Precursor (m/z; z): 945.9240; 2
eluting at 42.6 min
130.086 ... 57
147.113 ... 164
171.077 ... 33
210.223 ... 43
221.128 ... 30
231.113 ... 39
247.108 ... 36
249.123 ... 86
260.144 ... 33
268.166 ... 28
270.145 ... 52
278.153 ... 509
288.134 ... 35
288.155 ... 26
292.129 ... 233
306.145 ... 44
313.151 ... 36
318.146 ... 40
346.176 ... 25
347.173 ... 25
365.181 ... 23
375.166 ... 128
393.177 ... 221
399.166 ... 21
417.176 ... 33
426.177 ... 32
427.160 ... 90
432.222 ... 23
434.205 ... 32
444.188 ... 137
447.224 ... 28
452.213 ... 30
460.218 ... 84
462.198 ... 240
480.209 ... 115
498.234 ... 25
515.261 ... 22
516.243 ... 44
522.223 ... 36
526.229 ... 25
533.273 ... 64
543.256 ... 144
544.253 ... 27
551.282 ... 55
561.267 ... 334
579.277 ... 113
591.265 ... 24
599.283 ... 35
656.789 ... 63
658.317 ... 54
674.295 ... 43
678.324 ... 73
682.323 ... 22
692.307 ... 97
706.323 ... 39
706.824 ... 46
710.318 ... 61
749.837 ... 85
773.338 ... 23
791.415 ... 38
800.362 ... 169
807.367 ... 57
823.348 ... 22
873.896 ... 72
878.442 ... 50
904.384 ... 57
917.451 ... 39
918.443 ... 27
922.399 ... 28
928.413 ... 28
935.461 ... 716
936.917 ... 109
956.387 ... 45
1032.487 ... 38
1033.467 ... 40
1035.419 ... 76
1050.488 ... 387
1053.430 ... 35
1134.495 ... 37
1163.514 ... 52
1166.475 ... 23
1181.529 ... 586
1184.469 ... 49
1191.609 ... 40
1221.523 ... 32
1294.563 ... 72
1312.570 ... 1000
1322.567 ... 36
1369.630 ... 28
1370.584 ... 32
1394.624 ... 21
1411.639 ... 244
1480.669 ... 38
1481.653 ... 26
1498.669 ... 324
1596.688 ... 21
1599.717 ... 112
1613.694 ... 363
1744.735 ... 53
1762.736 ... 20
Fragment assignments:
- 147.113: y1 +K
- 278.153: y2 +M
- 522.223: y4 +ED
- 678.324: y5 +R
- 791.415: y6 +L
- 878.442: y7 +S
- 935.461: y8 +G
- 1050.488: y9 +D
- 1181.529: y10 +M
- 591.265: y10++
- 1312.570: y11 +M
- 656.789: y11++
- 1411.639: y12 +V
- 706.323: y12++
- 1599.717: y14 +TS
- 800.362: y14++
- 873.896: y15++ +F
- 292.129: b3 +SGF
- 393.177: b4 +T
- 480.209: b5 +S
- 579.277: b6 +V
- 710.318: b7 +M
- 956.387: b9 +MD
- 1369.630: b13
- 1498.669: b14 +E
- 749.837: b14++
- 1613.694: b15 +D
- 1744.735: b16 +M
- 130.086: y1-NH3
- 260.144: y2-H2O
- 917.451: y8-H2O
- 918.443: y8-NH3
- 1032.487: y9-H2O
- 1033.467: y9-NH3
- 1163.514: y10-H2O
- 1294.563: y11-H2O
- 1394.624: y12-NH3
- 375.166: b4-H2O
- 462.198: b5-H2O
- 561.267: b6-H2O
- 692.307: b7-H2O
- 823.348: b8-H2O
- 1480.669: b14-H2O
- 1481.653: b14-NH3
- 365.181: a4
- 452.213: a5
- 551.282: a6
- 682.323: a7
- 936.917: prec-H2O++
- 221.128: int FT-CO
- 231.113: int FT-H2O
- 249.123: int FT
- 270.145: int TSV-H2O
- 288.134: int GFT-H2O
- 288.155: int TSV
- 306.145: int GFT
- 318.146: int SVM
- 706.824: y12++ M+1
First choice: SGFTSVMMDGSLREDMK
Posterior probability: 0.99
Not ruled out: nothing close
PTMs: none; Chemical formula: C77H127N21O28S3; Mass error: +0.7 ppm; Matched intensity: 81%; Bonds covered: 15 of 16; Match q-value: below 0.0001; Neutral mass: 1889.833 Da

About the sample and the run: Taxon: Cupriavidus necator H16. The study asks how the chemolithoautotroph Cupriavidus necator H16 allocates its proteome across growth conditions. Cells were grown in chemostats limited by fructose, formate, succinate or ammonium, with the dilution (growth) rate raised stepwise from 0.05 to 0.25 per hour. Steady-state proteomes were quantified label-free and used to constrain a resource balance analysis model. Experimental condition: strain: H16 (DSM 428); genome: GCA_000009285.2; material: whole cells; setting: chemostat steady state; medium: minimal medium, ammonium limitation (fructose carbon source); dilution rate: 0.20 per hour. The peptides result from digestion with trypsin. Fragmentation: HCD; instrument: Q Exactive HF.